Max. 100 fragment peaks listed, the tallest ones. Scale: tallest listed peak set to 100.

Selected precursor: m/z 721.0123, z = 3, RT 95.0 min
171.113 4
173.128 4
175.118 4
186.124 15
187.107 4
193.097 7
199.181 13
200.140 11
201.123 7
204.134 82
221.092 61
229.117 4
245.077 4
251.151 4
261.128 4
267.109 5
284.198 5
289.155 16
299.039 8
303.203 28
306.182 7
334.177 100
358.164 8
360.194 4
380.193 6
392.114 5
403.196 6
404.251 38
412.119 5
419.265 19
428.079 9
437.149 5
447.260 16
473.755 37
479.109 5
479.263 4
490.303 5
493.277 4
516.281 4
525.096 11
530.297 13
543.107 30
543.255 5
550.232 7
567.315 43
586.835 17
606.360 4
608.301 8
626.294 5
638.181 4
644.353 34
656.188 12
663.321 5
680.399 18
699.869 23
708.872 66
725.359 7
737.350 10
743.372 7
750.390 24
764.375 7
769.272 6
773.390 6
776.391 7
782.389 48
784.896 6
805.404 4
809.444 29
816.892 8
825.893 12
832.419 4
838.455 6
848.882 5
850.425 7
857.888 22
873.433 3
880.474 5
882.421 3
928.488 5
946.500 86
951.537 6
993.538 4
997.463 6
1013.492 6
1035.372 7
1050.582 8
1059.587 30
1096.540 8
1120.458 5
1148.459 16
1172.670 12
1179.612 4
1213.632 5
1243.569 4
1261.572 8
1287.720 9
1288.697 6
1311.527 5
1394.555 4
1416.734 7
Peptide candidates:
#1 YGIIC(+47.98)M(+15.99)EDLIHEIYTVGK (90%)
Mods: trioxidation on C5 and oxidation on M6
Molecular formula: C95H149N21O32S2
Theoretical neutral mass: 2160.0119 Da
Error: +1.5 ppm
Cleavages seen: 15 of 17
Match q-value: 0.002
From protein: Large ribosomal subunit protein uL30 (RPL7, P18124)
Position in protein: 182-199
Species: Homo sapiens
Stretches of unproven order: Y1-G2, G17-K18
Fragment matches: 171.113 internal GI, 173.128 internal TV-28, 186.124 y2-18, 187.107 y2-17, 193.097 a2, 201.123 internal TV, 204.134 y2, 221.092 b2, 229.117 internal DL, 245.077 internal ED, 251.151 internal IH, 267.109 internal HE, 284.198 internal GII, 299.039 internal C(+47.98)M(+15.99), 303.203 y3, 306.182 a3, 334.177 b3, 358.164 internal EDL, 380.193 internal IHE, 392.114 internal M(+15.99)ED, 404.251 y4, 412.119 internal IC(+47.98)M(+15.99), 419.265 a4, 428.079 internal C(+47.98)M(+15.99)E, 447.260 b4, 473.755 y8(2+), 479.263 internal DLIH, 493.277 internal LIHE, 530.297 y9(2+), 543.107 internal C(+47.98)M(+15.99)ED, 543.255 internal HEIY, 567.315 y5, 586.835 y10(2+), 644.353 y11(2+), 680.399 y6, 699.869 y12-18(2+), 708.872 y12(2+), 750.390 y13-64(2+), 773.390 y13-18(2+), 782.389 y13(2+), 809.444 y7, 825.893 y14-64(2+), 848.882 y14-18(2+), 857.888 y14(2+), 928.488 y8-18, 946.500 y8, 1059.587 y9, 1172.670 y10, 1416.734 y12

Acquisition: Source organism: Homo sapiens. Conditions of this sample: material: anti-Flag immunoprecipitate from whole-cell lysate; extract: Flag affinity pull-down, SDS-PAGE gel bands. The enzyme used for digestion was trypsin. Spectra were recorded on Q Exactive HF using HCD fragmentation.